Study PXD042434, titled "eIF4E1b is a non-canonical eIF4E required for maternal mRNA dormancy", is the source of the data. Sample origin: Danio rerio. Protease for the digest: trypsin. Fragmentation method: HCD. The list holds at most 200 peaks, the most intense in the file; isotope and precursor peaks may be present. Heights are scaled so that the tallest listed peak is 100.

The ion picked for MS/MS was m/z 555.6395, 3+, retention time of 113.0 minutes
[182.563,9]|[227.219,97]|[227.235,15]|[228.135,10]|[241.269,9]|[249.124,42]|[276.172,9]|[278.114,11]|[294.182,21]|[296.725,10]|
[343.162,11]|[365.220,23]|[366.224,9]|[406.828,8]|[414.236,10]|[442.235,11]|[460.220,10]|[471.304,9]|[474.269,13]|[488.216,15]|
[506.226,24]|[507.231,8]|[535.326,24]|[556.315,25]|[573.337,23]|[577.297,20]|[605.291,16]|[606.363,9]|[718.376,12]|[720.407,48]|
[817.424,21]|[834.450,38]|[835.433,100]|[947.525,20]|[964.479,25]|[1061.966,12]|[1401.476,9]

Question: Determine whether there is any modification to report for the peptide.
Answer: No reportable modification.

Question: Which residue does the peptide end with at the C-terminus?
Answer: Lysine [K].

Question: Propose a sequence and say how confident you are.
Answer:
#1 YGGLDVLINNAGIAFK | near certain

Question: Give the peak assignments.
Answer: 720.407 -> y7+, 834.450 -> y8+, 535.326 -> y5+, 506.226 -> b5+, 365.220 -> y3+, 817.424 -> y8-NH3+, 294.182 -> y2+, 577.297 -> a6+, 947.525 -> y9+, 605.291 -> b6+, 488.216 -> b5-H2O+, 474.269 -> y9++, 718.376 -> b7+, 278.114 -> b3+, 343.162 -> int(GGLD), 228.135 -> int(GGL), 366.224 -> y3+ 13C, 276.172 -> y2-H2O+, 606.363 -> y6+, 507.231 -> b5+ 13C

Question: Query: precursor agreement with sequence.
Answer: The mass error is +2.0 ppm, as the calculated m/z is 555.6384.

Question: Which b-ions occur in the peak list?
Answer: b3, b5, b6 and b7.

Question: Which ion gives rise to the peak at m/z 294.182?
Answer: The signal at m/z 294.182 is annotated y2+: the last 2 residues (FK), charge 1+.

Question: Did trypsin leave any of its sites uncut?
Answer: Zero missed sites.